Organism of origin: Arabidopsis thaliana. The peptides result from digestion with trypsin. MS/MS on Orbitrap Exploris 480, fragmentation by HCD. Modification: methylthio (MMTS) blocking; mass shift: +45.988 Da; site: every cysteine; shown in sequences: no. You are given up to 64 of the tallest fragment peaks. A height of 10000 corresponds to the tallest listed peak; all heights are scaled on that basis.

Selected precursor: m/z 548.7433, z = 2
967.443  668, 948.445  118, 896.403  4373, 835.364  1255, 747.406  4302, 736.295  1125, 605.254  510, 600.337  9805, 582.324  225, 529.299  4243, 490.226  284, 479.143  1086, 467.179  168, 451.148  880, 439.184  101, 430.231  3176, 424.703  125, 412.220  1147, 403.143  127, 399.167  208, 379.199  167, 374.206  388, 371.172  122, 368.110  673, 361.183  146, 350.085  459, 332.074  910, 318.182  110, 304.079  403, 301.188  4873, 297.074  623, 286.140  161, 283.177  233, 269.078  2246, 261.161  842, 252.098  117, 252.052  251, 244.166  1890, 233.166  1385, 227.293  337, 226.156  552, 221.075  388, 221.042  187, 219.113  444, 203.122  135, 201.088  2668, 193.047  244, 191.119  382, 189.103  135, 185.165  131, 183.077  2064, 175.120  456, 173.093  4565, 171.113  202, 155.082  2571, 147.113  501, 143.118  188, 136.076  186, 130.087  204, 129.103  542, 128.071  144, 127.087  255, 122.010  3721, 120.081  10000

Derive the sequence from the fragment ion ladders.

The neutral mass calculated from the precursor m/z 548.7433 and charge 2+ is 1095.472 Da.

y ions: C-terminus first, starting mass water plus a proton (19.018):
y1 147.113: +128.095 = K
y2 244.166: +97.053 = P
y3 301.188: +57.022 = G
y4 430.231: +129.043 = E
y5 529.299: +99.068 = V
y6 600.337: +71.038 = A
y7 747.406: +147.069 = F
y8 896.403: +148.997 = C(+45.99)
y9 967.443: +71.040 = A
MH+ - last y ion: 129.04 = E

b ladder, starting at 1.007 for a proton, read from the N-terminus:
b2 201.088: +200.081 = a gap (could be A + E, in either order)
b3 350.085: +148.997 = C(+45.99)

EACFAVEGPK matches; calculated mass 1095.473 Da.

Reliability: 0.99
Identified fragments:
120.08 imm F
600.34 y6
301.19 y3
173.09 a2
896.40 y8
747.41 y7
529.30 y5
430.23 y4
201.09 b2
155.08 int(GP)
269.08 int(CF-CO)
183.08 b2-H2O
244.17 y2
412.22 y4-H2O
479.14 b4-H2O
332.07 b3-H2O
368.11 int(ACF)
967.44 y9
297.07 int(CF)
226.16 y2-H2O
129.10 y1-H2O
147.11 y1
350.09 b3
219.11 int(FA)
374.21 y7 2+
191.12 int(FA-CO)
127.09 int(GP-CO)
193.05 int(AC-CO)
283.18 y3-H2O
582.32 y6-H2O
130.09 y1-NH3
171.11 int(AV)
143.12 int(AV-CO)
221.04 int(AC)
467.18 int(CFAV)
286.14 int(VEG)
318.18 int(FAV)